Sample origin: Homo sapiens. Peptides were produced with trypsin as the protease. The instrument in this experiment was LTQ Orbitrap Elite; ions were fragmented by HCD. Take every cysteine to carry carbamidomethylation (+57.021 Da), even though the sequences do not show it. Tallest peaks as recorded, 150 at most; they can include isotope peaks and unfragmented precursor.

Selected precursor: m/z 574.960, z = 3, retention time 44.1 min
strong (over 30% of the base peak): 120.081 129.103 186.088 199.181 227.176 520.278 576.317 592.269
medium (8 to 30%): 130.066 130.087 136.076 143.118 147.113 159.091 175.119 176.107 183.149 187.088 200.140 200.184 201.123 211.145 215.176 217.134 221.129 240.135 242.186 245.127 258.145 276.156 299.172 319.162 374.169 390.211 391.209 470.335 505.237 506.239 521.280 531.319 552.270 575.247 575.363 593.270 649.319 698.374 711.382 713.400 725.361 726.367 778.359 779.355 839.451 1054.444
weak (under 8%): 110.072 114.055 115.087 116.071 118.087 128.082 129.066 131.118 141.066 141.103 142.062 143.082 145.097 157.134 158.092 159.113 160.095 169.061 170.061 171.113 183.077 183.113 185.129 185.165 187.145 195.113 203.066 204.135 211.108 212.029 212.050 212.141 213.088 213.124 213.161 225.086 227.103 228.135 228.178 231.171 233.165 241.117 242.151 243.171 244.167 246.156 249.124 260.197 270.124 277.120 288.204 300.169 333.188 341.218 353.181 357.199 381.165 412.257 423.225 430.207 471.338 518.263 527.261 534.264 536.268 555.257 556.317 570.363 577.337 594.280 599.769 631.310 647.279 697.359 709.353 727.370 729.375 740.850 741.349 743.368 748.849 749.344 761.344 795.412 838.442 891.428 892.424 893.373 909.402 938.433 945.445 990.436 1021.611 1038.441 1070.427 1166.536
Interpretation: LLANLKEM(diox)EEPFEK
P(correct): 60%
Close rivals: n/a
Peaks accounted for:
m/z 199.181: a2
m/z 129.103: y1-H2O
m/z 520.278: y4
m/z 227.176: b2
m/z 120.081: Imm-F
m/z 147.113: y1
m/z 130.066: y2-NH3++
m/z 258.145: y2-H2O
m/z 276.156: y2
m/z 299.172: int LAN
m/z 130.087: y1-NH3
m/z 521.280: y4 iso1
m/z 778.359: y6
m/z 200.184: a2 iso1
m/z 374.169: int EPF
m/z 649.319: y5
m/z 631.310: y5-H2O
m/z 423.225: y3
m/z 748.849: y12++
m/z 1070.427: y8
m/z 412.257: b4
m/z 228.178: b2 iso1
m/z 599.769: y9++
m/z 749.344: y12++ iso1
m/z 761.344: y6-NH3
m/z 534.264: int LKEM(diox)